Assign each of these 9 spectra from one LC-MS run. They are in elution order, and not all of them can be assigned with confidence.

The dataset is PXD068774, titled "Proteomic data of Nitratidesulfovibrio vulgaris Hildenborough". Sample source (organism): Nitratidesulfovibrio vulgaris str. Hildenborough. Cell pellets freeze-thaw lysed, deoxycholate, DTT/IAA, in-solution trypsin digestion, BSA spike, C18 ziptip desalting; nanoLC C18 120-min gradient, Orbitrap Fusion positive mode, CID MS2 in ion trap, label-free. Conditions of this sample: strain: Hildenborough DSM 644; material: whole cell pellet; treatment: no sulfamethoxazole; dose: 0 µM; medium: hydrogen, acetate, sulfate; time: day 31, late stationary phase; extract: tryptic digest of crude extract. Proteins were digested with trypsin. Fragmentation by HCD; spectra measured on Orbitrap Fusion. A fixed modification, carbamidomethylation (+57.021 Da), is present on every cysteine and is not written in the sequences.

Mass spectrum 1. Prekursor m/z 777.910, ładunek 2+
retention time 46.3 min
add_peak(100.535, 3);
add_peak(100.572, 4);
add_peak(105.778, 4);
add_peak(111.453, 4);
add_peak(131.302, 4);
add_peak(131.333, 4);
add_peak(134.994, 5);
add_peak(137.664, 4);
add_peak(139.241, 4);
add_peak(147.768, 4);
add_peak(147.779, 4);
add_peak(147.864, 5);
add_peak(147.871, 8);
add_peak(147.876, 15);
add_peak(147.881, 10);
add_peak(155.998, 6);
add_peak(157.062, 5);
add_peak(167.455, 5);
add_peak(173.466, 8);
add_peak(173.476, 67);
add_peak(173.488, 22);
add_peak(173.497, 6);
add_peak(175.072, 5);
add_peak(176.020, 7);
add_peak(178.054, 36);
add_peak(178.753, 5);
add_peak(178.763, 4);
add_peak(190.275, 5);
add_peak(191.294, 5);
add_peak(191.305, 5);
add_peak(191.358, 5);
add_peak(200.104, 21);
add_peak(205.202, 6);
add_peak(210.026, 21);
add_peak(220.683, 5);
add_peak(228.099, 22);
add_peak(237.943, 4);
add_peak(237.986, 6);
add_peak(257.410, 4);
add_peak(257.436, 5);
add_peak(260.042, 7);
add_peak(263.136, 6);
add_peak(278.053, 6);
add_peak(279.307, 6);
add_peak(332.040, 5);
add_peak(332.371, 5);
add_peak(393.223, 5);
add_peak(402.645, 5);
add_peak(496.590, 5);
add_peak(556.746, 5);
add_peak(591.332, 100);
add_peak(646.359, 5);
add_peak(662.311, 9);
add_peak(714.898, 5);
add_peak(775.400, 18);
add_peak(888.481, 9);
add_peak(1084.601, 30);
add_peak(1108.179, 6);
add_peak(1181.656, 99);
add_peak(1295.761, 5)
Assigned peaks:
y6: 662.311
y7: 775.400
y8: 888.481
y10: 1084.601
y11: 1181.656
y11^2+: 591.332
b2: 175.072
y12-18^2+: 646.359
b2-18: 157.062
b3-18: 228.099
internal AQ: 200.104
Peptide matches:
#1 SSAQPPVLLSEEAAR, 0.90

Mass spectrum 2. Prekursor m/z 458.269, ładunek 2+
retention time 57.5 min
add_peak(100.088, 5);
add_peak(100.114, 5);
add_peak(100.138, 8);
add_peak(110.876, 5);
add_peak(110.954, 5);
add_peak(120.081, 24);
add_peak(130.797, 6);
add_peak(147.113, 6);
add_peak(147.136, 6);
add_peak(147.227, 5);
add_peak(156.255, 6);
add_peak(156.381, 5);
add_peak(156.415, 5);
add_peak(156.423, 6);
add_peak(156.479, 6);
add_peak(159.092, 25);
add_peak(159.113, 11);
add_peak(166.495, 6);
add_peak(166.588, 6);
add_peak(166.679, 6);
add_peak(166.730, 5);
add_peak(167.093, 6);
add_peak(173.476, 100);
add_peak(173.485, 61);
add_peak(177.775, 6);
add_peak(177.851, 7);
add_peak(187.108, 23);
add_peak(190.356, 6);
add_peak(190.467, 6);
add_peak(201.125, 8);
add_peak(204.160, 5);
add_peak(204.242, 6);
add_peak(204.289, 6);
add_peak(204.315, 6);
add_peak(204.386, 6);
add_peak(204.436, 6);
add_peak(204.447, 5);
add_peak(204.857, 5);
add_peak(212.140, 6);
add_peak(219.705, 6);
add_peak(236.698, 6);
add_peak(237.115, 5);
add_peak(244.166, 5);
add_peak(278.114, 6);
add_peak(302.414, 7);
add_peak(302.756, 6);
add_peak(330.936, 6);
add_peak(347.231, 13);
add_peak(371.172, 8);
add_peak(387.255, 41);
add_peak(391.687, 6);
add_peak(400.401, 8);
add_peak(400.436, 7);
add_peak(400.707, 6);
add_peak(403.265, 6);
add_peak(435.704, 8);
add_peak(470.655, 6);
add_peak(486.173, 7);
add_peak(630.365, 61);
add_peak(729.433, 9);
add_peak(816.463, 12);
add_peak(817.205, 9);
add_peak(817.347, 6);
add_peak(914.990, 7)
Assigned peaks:
y1: 147.113
y3: 347.231
y5: 630.365
y6: 729.433
y7: 816.463
b2: 187.108
a2: 159.113
internal PWS: 371.172
W immonium: 159.092
Peptide matches:
#1 VSVPWSIK, 0.98

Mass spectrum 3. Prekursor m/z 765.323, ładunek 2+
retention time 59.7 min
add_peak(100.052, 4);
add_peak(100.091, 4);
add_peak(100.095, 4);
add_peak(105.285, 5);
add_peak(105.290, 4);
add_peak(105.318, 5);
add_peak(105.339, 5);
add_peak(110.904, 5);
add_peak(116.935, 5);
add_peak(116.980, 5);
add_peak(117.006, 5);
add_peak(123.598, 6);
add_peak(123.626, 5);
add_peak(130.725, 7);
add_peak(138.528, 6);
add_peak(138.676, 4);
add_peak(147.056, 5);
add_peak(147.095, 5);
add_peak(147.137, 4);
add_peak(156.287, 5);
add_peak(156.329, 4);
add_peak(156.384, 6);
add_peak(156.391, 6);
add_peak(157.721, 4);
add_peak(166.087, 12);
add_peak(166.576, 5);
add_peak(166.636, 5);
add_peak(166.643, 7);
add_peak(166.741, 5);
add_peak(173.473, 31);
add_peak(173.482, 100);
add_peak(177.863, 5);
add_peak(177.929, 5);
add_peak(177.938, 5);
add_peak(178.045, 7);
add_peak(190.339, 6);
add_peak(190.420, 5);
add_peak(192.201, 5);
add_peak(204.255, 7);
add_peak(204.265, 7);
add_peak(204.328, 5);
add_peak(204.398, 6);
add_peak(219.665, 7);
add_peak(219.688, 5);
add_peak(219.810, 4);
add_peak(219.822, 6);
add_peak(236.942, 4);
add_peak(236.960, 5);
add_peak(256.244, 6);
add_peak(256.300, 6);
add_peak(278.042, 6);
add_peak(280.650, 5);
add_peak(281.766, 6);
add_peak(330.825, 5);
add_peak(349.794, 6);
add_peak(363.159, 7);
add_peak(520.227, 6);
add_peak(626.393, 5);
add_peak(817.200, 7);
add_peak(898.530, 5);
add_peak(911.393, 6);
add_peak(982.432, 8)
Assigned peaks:
y7: 911.393
y8: 982.432
Peptide matches:
#1 VM(ox)DWAMQNEDFK, 0.55

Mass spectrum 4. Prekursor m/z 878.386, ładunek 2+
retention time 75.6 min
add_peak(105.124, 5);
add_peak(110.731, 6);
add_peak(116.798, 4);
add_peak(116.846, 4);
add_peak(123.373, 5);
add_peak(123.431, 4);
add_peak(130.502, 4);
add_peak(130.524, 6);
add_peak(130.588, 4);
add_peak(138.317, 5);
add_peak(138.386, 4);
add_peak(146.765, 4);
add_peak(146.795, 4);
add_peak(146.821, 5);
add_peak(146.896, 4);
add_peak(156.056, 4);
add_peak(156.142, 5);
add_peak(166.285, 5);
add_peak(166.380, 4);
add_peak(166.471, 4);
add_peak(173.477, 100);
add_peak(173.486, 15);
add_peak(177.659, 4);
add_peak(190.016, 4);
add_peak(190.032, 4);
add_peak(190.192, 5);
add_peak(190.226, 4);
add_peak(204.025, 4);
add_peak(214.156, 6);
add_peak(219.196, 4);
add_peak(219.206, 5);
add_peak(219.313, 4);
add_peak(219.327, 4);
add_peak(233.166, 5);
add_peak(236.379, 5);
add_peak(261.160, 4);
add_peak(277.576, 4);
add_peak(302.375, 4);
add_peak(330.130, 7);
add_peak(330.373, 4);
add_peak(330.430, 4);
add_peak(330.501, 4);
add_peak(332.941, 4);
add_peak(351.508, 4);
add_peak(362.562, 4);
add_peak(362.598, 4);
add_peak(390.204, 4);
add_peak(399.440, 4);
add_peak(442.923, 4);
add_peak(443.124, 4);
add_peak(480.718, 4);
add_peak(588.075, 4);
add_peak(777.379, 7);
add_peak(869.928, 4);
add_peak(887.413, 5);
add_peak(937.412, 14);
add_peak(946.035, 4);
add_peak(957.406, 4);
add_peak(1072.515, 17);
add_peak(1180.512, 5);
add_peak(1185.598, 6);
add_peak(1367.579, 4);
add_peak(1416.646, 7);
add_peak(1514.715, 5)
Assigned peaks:
y7: 777.379
y8: 937.412
y10: 1180.512
b2: 261.160
b3: 390.204
a2: 233.166
Peptide matches:
#1 LFEADGWCSGEELSR, 0.90

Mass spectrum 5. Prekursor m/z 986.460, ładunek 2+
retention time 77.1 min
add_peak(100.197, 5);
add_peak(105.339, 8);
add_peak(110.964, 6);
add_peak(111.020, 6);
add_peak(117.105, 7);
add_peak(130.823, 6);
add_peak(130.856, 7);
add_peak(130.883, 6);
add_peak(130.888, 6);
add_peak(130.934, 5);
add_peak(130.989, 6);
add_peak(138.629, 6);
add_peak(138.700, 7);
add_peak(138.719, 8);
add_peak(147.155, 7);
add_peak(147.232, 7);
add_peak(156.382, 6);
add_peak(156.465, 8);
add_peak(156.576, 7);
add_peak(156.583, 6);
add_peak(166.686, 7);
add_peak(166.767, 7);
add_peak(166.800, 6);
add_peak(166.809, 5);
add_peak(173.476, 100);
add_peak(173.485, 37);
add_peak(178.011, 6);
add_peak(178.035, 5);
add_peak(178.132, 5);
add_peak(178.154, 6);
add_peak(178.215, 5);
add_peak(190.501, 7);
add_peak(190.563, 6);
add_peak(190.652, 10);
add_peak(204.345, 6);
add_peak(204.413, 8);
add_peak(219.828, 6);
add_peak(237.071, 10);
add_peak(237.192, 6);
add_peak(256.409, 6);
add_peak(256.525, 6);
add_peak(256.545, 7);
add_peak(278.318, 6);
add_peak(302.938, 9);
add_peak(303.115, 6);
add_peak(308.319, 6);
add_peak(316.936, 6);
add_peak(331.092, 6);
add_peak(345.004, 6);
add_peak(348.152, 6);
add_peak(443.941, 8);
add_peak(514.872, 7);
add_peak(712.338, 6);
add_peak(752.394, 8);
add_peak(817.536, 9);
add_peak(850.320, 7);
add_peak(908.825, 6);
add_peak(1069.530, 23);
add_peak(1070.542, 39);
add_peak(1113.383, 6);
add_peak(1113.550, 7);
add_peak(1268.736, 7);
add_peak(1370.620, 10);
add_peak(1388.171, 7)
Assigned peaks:
y6: 752.394
y9: 1069.530
y12: 1370.620
Peptide matches:
#1 GTMAQLGEDPGYLYDVSR, 0.60

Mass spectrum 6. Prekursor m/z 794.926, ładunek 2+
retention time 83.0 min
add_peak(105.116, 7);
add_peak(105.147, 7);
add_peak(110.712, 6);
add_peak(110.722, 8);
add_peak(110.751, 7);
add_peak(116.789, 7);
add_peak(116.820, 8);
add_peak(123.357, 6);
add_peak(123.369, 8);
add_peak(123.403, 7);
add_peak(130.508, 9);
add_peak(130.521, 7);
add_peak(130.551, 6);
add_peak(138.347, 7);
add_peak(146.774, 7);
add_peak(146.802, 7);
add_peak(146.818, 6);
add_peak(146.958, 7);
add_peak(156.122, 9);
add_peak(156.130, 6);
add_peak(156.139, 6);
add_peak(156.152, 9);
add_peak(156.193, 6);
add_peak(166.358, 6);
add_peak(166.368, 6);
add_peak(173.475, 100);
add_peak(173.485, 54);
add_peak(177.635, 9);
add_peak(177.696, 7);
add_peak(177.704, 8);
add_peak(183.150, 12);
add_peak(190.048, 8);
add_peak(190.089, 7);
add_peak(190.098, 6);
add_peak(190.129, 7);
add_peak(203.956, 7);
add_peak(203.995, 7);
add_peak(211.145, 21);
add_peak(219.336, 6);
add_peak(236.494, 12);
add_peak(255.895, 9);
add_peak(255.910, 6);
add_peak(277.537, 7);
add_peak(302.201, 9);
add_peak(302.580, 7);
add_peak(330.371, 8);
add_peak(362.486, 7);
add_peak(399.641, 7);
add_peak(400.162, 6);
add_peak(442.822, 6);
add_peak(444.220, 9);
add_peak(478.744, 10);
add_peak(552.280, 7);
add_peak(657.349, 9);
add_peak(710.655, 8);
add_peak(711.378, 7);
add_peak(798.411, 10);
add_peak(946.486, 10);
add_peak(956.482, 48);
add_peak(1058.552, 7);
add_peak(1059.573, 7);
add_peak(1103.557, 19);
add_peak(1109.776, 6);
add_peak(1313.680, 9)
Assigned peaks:
y4: 444.220
y7: 711.378
y8: 798.411
y10: 1058.552
Peptide matches:
#1 VVQGFLFSPAVPGDR, 0.90

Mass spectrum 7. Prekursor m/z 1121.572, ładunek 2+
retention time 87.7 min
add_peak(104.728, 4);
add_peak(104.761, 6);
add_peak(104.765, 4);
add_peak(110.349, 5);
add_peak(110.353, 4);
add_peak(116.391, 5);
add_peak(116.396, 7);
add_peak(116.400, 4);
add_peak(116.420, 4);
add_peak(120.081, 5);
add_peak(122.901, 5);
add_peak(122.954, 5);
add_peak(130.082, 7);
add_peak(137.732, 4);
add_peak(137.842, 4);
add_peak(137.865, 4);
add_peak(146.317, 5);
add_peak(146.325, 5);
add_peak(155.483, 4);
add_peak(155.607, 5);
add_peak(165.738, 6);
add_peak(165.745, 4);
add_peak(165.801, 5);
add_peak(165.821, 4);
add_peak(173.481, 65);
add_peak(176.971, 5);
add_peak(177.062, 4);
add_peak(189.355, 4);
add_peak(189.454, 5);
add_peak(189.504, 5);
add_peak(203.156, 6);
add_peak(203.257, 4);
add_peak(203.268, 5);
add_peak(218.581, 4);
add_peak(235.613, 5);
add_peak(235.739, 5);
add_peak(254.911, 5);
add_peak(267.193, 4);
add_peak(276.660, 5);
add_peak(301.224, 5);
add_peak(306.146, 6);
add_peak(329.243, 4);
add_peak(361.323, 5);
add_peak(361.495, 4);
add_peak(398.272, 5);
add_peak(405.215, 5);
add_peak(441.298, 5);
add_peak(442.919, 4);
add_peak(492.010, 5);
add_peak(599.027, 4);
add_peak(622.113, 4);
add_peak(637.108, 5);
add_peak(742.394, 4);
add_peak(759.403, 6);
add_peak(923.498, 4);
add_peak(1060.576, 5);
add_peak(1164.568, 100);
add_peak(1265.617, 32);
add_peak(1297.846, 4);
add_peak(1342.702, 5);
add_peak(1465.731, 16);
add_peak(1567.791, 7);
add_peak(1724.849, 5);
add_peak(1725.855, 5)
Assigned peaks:
y10: 1164.568
y11: 1265.617
y13: 1465.731
y16: 1724.849
b4: 405.215
b8-18: 759.403
b11-18: 1060.576
internal GFT: 306.146
F immonium: 120.081
y16 isotope: 1725.855
Peptide matches:
#1 VGFTLGTTSLTPGESQYNLTR, 0.90

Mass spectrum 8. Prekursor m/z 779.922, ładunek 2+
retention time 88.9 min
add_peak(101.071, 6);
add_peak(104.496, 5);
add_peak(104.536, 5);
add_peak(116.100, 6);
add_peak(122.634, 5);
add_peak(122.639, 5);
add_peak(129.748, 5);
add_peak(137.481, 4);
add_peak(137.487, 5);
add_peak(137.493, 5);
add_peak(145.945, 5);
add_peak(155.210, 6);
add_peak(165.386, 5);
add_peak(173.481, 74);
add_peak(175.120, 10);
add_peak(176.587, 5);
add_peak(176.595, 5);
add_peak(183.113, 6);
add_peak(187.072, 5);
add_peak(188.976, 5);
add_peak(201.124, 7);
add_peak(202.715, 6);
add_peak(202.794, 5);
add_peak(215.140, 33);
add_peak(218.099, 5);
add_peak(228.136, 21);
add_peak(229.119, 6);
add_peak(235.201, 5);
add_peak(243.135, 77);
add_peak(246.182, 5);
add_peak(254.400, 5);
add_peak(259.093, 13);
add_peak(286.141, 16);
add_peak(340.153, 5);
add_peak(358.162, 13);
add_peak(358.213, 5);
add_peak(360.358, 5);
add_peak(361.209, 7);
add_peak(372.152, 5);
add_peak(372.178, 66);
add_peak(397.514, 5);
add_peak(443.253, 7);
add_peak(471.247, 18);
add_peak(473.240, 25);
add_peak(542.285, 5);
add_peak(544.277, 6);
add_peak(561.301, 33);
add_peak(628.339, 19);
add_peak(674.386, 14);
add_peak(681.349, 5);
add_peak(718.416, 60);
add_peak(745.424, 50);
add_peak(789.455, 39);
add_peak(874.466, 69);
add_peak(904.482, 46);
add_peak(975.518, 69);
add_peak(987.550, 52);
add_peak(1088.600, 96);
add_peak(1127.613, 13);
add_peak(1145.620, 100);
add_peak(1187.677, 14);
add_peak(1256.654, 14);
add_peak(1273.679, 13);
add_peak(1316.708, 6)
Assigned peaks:
y2: 246.182
y3: 361.209
y6: 718.416
y7: 789.455
y8: 904.482
y9: 975.518
y10: 1088.600
y11: 1187.677
y12: 1316.708
b2: 243.135
b3: 372.178
b4: 471.247
a2: 215.140
a4: 443.253
internal EV-28: 201.124
internal EV: 229.119
internal EE: 259.093
internal EEV-18: 340.153
internal EEV: 358.162
internal PFL: 358.213
internal PFLD: 473.240
Peptide matches:
#1 LEEVLADAPFLDVK, 0.99
Likely co-fragmented peptide: ADVQGTLEAISEAVR (2+, m/z 779.91): y1 175.120, b2 187.072, b3 286.141, y5 561.301, y6 674.386, y7 745.424, y8 874.466, y9 987.550, y11 1145.620, y12 1273.679

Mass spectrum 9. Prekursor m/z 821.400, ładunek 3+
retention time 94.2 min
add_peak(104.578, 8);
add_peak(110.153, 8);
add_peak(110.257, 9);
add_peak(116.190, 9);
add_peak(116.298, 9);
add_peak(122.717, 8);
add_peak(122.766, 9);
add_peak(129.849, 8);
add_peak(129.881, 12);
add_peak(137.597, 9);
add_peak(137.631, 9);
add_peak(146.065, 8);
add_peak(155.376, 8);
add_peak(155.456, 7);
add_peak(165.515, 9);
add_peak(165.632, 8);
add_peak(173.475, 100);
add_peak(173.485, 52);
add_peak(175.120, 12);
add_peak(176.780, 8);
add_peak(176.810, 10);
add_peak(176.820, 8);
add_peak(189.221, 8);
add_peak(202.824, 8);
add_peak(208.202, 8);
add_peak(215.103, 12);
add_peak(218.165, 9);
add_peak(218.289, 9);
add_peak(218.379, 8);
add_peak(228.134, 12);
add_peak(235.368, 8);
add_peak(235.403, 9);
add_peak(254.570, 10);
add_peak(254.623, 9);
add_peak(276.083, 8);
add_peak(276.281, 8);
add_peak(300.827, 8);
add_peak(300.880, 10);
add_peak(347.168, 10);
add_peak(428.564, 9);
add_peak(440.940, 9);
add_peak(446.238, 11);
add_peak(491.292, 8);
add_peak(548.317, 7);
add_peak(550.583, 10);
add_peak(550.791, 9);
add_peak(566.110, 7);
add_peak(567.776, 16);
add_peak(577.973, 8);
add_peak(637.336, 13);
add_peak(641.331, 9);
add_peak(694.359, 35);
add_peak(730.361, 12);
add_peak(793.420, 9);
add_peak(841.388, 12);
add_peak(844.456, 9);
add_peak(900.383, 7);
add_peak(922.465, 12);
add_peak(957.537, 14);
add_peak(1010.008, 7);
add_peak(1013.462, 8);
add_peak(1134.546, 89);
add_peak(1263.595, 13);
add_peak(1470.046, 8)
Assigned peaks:
y1: 175.120
y3: 347.168
y4: 446.238
y6: 694.359
y7: 793.420
y8: 922.465
y10: 1134.546
y10^2+: 567.776
y11: 1263.595
b6: 641.331
b8-18: 841.388
Peptide matches:
#1 LENGQVMSIVQEPDEVFTVGDR, 0.90